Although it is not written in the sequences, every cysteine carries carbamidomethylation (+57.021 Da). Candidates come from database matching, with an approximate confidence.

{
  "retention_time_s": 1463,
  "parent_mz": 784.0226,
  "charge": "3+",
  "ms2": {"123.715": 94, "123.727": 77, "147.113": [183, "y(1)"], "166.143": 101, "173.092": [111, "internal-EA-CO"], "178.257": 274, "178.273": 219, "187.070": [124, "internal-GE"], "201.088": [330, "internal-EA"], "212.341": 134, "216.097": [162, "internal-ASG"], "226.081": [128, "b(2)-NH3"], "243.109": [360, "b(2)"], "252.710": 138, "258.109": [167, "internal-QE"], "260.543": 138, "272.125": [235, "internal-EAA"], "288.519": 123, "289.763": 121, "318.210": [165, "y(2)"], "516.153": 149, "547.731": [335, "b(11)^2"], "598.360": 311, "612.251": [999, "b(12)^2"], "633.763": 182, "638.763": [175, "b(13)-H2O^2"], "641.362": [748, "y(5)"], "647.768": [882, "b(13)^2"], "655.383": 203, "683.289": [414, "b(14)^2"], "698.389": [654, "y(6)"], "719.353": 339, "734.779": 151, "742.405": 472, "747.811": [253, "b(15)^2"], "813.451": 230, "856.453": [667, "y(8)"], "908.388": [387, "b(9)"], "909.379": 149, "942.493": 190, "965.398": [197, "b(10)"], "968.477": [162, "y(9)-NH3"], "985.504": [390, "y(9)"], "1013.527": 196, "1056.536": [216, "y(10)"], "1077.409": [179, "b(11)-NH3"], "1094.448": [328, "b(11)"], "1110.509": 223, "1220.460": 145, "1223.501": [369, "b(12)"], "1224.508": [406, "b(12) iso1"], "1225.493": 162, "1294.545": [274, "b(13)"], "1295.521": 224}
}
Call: NQEAGHEAAGEEAAEASGPPEK(carb)K
ID confidence: good
Modifications: carbamylation on K22 | Molecular formula: C95H148N30O40 | Explained intensity: 68% | Cleavages seen: 12 of 22 | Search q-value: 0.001 | Protein's organism: Mus musculus | Precursor neutral mass: 2349.046 Da | Order taken from the database: N1-Q2, E3-A9, A16-S17, P19-E21

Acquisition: Taxonomy: Mus musculus. Sample conditions: material: testis; time: 4 weeks postnatal; extract: 80S ribosome (monosome) proteins. Proteins were subjected to digestion with trypsin. For these measurements the instrument was Orbitrap Fusion Lumos and fragmentation was done by HCD.